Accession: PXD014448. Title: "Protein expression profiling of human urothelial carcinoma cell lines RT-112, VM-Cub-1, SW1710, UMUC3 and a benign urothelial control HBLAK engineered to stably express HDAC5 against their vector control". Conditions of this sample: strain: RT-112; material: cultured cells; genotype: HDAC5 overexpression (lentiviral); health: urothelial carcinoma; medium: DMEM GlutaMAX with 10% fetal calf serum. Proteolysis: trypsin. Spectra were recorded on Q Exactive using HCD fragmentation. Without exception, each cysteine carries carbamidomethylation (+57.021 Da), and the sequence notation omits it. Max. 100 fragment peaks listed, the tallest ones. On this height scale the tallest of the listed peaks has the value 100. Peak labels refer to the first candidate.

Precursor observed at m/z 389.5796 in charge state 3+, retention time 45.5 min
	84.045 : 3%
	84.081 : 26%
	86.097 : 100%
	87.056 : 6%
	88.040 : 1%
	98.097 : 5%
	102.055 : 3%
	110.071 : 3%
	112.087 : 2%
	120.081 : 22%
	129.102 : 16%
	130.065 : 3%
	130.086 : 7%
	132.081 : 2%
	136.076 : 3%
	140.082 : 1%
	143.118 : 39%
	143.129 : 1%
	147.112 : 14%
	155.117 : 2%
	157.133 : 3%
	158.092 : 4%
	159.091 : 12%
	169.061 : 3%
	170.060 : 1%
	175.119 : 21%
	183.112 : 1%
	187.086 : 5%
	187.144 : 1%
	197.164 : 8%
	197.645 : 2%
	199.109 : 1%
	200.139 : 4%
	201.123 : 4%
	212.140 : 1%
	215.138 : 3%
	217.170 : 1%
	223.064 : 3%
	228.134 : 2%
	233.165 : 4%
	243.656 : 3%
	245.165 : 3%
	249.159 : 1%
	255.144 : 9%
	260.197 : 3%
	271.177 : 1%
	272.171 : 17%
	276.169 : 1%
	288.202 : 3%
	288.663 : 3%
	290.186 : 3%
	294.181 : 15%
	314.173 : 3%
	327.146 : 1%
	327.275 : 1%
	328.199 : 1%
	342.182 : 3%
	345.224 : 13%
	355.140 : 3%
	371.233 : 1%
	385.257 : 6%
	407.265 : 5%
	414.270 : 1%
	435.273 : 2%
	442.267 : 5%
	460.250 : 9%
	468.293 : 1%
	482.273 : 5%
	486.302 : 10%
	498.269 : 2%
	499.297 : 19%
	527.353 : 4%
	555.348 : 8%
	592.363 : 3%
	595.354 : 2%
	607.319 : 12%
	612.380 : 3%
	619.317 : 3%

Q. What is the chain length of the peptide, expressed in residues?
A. 10 residues in total.

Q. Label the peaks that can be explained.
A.
m/z 84.045: Imm-E-H2O
m/z 84.081: Imm-K-NH3
m/z 86.097: Imm-L/I
m/z 87.056: Imm-N
m/z 102.055: Imm-E
m/z 112.087: Imm-R-NH3
m/z 158.092: y1-NH3
m/z 175.119: y1
m/z 255.144: y2-NH3
m/z 272.171: y2
m/z 314.173: IEA internal
m/z 371.233: b3
m/z 385.257: y3
m/z 414.270: a4
m/z 442.267: b4
m/z 482.273: y4-NH3
m/z 499.297: y4
m/z 527.353: a5
m/z 555.348: b5
m/z 595.354: y5-NH3
m/z 612.380: y5

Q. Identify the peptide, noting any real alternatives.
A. KIEALLNLPR
Match probability: 0.99